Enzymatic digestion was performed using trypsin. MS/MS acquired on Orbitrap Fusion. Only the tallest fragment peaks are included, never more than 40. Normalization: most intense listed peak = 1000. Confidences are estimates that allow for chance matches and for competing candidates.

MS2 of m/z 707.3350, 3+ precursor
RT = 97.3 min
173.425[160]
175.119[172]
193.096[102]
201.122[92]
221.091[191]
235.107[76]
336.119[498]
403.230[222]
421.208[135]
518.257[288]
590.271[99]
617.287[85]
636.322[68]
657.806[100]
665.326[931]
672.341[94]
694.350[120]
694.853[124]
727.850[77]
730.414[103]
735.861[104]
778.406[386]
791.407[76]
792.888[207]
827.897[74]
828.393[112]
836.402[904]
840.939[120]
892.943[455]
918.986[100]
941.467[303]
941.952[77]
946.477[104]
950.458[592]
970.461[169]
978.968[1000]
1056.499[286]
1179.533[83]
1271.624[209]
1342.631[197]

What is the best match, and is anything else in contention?
* YGDLSNQASKDYIFDVER (confidence 99%)

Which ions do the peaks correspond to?
y_1 (175.119); y_3 (403.230); y_4 (518.257); y_5 (665.326); y_6 (778.406); y_7 (941.467); y_8 (1056.499); y_10 (1271.624); y_10++ (636.322); y_12++ (735.861); y_13++ (792.888); y_14++ (836.402); y_15++ (892.943); y_16++ (950.458); y_17++ (978.968); b_2 (221.091); b_3 (336.119); b_11 (1179.533); b_11++ (590.271); y_14-NH3++ (827.897); y_16-NH3++ (941.952); y_17-NH3++ (970.461); a_2 (193.096); LS internal (201.122); y_14-NH3++ 13C (828.393)

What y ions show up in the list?
y1, y3, y4, y5, y6, y7, y8, y10, y12, y13, y14, y15, y16 and y17.